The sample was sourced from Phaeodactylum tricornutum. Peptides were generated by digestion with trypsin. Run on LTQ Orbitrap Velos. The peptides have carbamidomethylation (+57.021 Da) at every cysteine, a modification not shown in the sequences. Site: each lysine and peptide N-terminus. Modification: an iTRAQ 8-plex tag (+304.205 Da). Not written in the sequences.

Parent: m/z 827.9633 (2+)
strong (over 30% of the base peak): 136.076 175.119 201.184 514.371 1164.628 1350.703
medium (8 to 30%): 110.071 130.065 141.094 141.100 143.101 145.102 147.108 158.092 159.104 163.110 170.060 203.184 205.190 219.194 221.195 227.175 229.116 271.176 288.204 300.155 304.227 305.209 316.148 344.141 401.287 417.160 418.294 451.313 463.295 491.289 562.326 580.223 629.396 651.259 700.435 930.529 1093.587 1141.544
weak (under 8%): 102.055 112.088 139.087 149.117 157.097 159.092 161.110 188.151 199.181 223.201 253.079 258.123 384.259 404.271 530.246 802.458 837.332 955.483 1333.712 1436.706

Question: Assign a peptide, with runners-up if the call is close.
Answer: WAYTEADLLLR
Probability: 99%

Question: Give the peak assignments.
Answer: y1 (175.119), y2 (288.204), y3 (401.287), y4 (514.371), y5 (629.396), y6 (700.435), y8 (930.529), y9 (1093.587), y10 (1164.628), b1 (491.289), b2 (562.326), b5 (955.483), b7 (1141.544), y1-NH3 (158.092), y2-NH3 (271.176), y3-NH3 (384.259), a1 (463.295), internal-LL-CO (199.181), internal-LL (227.175), internal-DL (229.116), internal-ADL (300.155), internal-TEAD (417.160), immonium E (102.055), immonium R-NH3 (112.088), immonium Y (136.076), immonium W (159.092)

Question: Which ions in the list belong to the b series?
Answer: b1, b2, b5 and b7.